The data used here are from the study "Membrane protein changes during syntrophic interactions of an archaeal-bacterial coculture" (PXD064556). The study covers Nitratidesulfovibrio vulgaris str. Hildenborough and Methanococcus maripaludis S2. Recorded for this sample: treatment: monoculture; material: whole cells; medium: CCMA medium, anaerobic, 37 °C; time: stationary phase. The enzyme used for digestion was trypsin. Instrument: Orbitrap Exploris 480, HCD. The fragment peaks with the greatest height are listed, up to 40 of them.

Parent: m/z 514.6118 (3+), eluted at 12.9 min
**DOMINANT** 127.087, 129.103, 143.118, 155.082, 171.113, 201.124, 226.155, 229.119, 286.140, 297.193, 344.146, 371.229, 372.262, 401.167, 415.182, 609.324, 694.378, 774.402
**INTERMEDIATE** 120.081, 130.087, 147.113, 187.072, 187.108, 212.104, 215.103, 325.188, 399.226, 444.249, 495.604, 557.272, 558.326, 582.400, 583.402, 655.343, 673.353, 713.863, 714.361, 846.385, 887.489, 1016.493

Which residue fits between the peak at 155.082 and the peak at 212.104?
gap=57.022; residue=glycine (G); residue mass=57.021

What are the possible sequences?
GPGLSDKITDADPKK [high]

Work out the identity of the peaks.
127.09 = a2; 129.10 = y1-H2O; 130.09 = y1-NH3; 147.11 = y1; 155.08 = b2; 212.10 = b3; 297.19 = a4; 325.19 = b4; 372.26 = y3; 444.25 = y8 2+; 495.60 = y14 3+; 558.33 = y5; 609.32 = y11 2+; 655.34 = b7; 673.35 = y6; 694.38 = y13 2+; 774.40 = y7; 887.49 = y8